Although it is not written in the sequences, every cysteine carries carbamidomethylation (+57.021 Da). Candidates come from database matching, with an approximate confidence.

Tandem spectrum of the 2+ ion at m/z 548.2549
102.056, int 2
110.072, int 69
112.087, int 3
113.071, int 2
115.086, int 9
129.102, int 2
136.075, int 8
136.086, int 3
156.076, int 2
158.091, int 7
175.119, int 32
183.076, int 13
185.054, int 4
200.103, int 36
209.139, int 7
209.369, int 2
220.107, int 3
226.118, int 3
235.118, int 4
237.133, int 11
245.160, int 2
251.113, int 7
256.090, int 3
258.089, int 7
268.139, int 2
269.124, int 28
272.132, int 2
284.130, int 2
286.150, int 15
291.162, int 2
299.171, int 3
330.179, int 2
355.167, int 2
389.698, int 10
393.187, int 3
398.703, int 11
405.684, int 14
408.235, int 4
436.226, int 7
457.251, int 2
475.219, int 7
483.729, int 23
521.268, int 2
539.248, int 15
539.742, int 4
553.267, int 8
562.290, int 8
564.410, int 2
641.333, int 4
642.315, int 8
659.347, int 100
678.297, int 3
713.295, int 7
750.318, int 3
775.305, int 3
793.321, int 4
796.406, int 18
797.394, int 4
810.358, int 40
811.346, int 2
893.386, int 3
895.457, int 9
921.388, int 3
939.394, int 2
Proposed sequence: ERPCYSQR, near certain
Mods: only the fixed ones
Calculated mass: 1094.4927 Da
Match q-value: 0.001
Peak assignments:
* 810.36 = y6
* 175.12 = y1
* 269.12 = b2-NH3
* 483.73 = y7^2+
* 286.15 = b2
* 539.25 = precursor-H2O^2+
* 405.68 = y6^2+
* 553.27 = y4
* 136.08 = Imm-Y
* 158.09 = y1-NH3
* 475.22 = y7-NH3^2+
* 713.30 = y5
* 539.74 = precursor-NH3^2+
* 793.32 = b6
* 112.09 = Imm-R-NH3
* 921.39 = b7
* 893.39 = a7
* 775.31 = b6-H2O
* 102.06 = a1
* 268.14 = b2-H2O
Probably mixed in: AQVHPSSVNR (2+), giving b2 200.10, b3 299.17, b4 436.23, y5 562.29, y6 659.35, y7 796.41

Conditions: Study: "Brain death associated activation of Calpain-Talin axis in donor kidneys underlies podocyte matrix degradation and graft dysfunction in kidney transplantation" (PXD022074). The sample comes from Homo sapiens. Recorded for this sample: run type: fraction series; material: kidney cortex biopsy, pooled; fraction: gel slice 06. Digestion of the proteins employed trypsin. Acquired on Q Exactive HF.